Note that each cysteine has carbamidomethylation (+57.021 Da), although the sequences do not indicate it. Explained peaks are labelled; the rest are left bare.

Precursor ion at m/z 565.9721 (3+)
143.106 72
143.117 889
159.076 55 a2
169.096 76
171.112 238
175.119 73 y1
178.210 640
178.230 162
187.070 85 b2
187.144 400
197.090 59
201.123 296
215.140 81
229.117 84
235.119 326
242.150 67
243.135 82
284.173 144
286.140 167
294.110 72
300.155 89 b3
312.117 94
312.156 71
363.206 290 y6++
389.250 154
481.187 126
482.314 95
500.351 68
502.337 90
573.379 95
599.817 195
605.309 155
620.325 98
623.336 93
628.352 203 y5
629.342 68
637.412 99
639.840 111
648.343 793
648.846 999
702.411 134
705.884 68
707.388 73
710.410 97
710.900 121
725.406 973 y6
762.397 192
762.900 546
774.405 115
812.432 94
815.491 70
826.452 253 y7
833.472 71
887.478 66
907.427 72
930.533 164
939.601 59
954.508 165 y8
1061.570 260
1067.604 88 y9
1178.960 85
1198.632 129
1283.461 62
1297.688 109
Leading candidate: ADLESLLQTPGGK[GG]PR
Conf.: 0.99
Modified residues: a diglycine remnant of ubiquitin on K13
Formula: C72H122N22O25
Calculated mass: 1694.8951 Da
Mass error: -0.4 ppm
Explained intensity: 19%
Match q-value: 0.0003
Source protein: Condensin-2 complex subunit G2 (NCAPG2, Q86XI2)
Position in protein: 797-811
Precursor neutral mass: 1694.894 Da

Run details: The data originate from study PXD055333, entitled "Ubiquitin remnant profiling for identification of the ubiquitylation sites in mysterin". The analysed material came from Homo sapiens. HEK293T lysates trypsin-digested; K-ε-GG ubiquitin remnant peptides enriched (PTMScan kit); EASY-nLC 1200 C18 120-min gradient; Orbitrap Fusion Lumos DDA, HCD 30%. Sample details: strain: HEK293T; material: cells; genotype: mysterin RING finger mutant (H4014N) overexpression; extract: K-ε-GG ubiquitin remnant peptide enrichment. Protease for the digest: trypsin. Tandem mass spectra were obtained on Orbitrap Fusion Lumos by means of HCD fragmentation.